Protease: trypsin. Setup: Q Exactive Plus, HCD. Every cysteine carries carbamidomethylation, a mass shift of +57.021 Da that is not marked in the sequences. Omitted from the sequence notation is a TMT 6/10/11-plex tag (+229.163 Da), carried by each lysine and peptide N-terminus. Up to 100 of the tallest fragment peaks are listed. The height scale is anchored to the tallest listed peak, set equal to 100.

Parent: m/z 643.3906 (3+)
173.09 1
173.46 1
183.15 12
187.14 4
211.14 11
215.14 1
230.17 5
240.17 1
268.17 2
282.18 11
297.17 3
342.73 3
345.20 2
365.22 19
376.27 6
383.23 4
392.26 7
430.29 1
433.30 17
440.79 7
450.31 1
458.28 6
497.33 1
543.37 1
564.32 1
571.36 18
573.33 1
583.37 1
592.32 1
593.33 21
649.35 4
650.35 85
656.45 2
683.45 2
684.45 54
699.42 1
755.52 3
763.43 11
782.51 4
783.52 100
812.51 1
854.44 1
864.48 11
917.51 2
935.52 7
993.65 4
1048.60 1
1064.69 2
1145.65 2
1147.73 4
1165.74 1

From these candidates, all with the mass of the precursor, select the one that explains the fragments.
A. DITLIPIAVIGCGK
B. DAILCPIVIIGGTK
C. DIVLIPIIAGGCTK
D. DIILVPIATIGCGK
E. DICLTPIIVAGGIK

Option: D; peptide: DIILVPIATIGCGK.

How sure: secure
Peak assignments: 783.52 b5, 650.35 y4, 684.45 b4, 593.33 y3, 571.36 b3, 433.30 y2, 183.15 internal-PI-CO, 763.43 y5, 282.18 internal-PIA, 864.48 y6, 211.14 internal-PI, 935.52 y7, 458.28 b2, 376.27 y1, 230.17 intact tag, 993.65 b7, 187.14 internal-TI-CO, 383.23 internal-PIAT, 1147.73 b9-H2O, 755.52 a5, 297.17 y3++, 1145.65 y9, 656.45 a4, 345.20 b1, 1064.69 b8, 917.51 y7-H2O, 564.32 y9-H2O++, 215.14 internal-TI, 430.29 a2, 573.33 y9++, 1048.60 y8, 1165.74 b9, 543.37 a3, 173.09 internal-AT